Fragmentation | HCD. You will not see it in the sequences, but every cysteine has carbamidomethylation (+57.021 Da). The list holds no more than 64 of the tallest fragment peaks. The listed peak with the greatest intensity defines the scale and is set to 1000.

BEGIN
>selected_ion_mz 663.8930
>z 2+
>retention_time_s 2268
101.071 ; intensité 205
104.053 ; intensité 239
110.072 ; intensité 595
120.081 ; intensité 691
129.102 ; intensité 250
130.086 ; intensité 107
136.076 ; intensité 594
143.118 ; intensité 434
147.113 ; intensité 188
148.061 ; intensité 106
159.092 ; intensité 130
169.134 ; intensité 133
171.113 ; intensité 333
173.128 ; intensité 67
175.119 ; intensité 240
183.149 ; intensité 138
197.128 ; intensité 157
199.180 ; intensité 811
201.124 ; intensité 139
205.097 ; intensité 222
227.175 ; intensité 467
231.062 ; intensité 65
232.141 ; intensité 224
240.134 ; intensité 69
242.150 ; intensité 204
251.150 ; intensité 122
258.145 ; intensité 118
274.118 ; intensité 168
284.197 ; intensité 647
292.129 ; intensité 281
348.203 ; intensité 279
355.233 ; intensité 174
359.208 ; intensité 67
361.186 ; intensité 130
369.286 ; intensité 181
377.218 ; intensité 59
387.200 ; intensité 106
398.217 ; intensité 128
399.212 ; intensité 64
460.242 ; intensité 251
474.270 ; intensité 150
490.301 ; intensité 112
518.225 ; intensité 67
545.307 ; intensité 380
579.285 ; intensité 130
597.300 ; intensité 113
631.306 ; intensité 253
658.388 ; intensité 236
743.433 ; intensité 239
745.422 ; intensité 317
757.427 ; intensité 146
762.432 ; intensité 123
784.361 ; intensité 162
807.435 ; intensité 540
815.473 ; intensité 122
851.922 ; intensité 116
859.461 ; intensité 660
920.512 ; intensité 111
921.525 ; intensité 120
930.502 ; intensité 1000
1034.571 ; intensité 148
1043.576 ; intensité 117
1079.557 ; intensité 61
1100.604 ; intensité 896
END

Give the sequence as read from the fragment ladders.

The precursor appears at m/z 663.8930 with charge 2+; its neutral mass is 1325.771 Da.

y series | from C-terminus | start H2O + H+ (19.018):
y1 175.119: +156.101 = R
y2 232.141: +57.022 = G
y3 361.186: +129.045 = E
y4 474.270: +113.084 = L/I
y5 545.307: +71.037 = A
y6 658.388: +113.081 = L/I
y7 745.422: +87.034 = S
y8 859.461: +114.039 = N
y9 930.502: +71.041 = A
y10 1043.576: +113.074 = L/I
y11 1100.604: +57.028 = G
Difference between MH+ and the last y ion: 226.17 = tentatively L/I + L/I

b series, read from the N-terminus, beginning at a proton (1.007):
b2 227.175: +226.168 = tentatively L/I + L/I
b3 284.197: +57.022 = G

What the steps support is [226.168]GLANSLALEGR; they leave the rest open. Each L may be isoleucine.

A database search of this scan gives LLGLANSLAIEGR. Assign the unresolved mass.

- LL: calculated 226.168, observed 226.168
Whole peptide: calculated 1325.767 Da, measured 1325.771.

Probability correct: 0.99
Ions assigned: 175.12 (y1) | 199.18 (a2) | 227.18 (b2) | 232.14 (y2) | 242.15 (internal GLA) | 284.20 (b3) | 355.23 (internal LGLA) | 361.19 (y3) | 474.27 (y4) | 545.31 (y5) | 658.39 (y6) | 745.42 (y7) | 859.46 (y8) | 930.50 (y9) | 1043.58 (y10) | 1100.60 (y11)